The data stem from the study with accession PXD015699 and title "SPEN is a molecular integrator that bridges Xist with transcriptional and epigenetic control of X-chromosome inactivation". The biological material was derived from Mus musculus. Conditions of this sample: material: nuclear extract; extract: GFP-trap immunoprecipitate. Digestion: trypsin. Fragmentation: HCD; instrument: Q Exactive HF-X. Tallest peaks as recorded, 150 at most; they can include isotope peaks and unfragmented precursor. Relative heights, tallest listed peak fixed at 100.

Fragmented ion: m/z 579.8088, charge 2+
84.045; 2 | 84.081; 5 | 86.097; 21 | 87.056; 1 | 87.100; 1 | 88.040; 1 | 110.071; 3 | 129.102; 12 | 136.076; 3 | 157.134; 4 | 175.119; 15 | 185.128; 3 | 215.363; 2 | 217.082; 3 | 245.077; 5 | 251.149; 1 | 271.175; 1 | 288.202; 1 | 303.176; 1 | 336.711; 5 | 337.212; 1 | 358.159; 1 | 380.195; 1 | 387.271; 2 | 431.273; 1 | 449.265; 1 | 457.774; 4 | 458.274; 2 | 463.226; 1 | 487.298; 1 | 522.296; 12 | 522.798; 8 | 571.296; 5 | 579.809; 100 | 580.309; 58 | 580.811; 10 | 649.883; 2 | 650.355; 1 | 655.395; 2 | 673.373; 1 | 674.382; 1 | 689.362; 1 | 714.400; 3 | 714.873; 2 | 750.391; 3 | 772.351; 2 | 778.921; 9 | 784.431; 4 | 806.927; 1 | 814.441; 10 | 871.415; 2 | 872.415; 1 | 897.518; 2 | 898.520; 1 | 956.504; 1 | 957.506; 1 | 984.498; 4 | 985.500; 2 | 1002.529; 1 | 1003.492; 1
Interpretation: DEIEREVLR [99%]
Modifications: none
Theoretical neutral mass: 1157.6041 Da
Intensity explained: 80%
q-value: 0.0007
From protein: Arginine and glutamate-rich protein 1 (Arglu1, Q3UL36)
Residues: 149-157
Species: Mus musculus
Order taken from the database: R5-E6
Explained peaks: 84.045 E-18 immonium; 86.097 L/I immonium; 87.100 L/I immonium M+1; 88.040 a1; 175.119 y1; 217.082 a2; 245.077 b2; 271.175 y2-17; 288.202 y2; 336.711 y5^2; 337.212 y5^2 M+1; 358.159 b3; 387.271 y3; 449.265 y7-17^2; 457.774 y7^2; 458.274 y7^2 M+1; 522.296 y8^2; 522.798 y8^2 M+1; 571.296 precursor-17^2; 579.809 precursor^2; 580.309 precursor^2 M+1; 580.811 precursor^2 M+2; 655.395 y5-17; 772.351 b6; 784.431 y6-17; 871.415 b7; 872.415 b7 M+1; 897.518 y7-17; 898.520 y7-17 M+1; 956.504 a8; 957.506 a8 M+1; 984.498 b8; 985.500 b8 M+1